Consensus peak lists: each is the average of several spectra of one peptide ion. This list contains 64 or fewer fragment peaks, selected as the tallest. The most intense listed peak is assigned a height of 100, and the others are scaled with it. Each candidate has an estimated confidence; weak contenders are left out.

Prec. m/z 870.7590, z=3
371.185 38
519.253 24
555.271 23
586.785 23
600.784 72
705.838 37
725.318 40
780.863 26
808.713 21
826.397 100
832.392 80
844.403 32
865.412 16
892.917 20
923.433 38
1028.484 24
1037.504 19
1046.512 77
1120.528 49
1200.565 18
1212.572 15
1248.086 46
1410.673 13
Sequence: PRPQSPYPNYPDFKPPSSPSPSAP
Match probability: 90%
Elemental formula: C120H172N30O36
Monoisotopic mass: 2609.2551 Da
Matched intensity: 55%
Fragment matches: 600.784 = b10++, 1120.528 = b20++, 1248.086 = b23++, 923.433 = y10, 371.185 = y4, 705.838 = y14++, 844.403 = b14++, 519.253 = b9++, 1028.484 = b18++, 555.271 = y6, 892.917 = b15++, 1037.504 = b9, 1200.565 = b10, 1212.572 = b22++, 1410.673 = y14

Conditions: Sample species: Zea mays. The experiment used CID for fragmentation.